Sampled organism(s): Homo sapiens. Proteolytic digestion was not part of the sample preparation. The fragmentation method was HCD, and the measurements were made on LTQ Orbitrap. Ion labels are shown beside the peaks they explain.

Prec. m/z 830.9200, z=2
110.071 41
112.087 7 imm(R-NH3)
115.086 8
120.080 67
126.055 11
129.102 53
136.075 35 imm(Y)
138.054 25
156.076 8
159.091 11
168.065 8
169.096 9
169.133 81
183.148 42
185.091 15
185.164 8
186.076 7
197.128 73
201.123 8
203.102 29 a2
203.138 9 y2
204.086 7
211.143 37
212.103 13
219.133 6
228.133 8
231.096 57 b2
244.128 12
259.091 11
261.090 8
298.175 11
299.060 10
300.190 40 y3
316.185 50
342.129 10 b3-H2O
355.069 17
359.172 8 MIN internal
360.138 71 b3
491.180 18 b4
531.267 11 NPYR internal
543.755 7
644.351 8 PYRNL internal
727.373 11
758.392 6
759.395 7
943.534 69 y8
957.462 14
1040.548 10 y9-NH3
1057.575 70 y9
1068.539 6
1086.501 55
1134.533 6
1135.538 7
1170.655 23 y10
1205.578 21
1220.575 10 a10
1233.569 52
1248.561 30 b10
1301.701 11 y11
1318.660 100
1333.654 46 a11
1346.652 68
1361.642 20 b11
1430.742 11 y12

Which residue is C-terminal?
Alanine, A.

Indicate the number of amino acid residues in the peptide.
14 residues.

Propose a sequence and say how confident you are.
#1 TEEMINPYRNLPLA (very strong)

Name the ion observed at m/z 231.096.
m/z 231.096 is identified as b2, representing the first 2 residues (TE), charge 1+.

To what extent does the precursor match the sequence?
The calculated m/z equals 830.9218; accordingly, the error equals -2.2 ppm.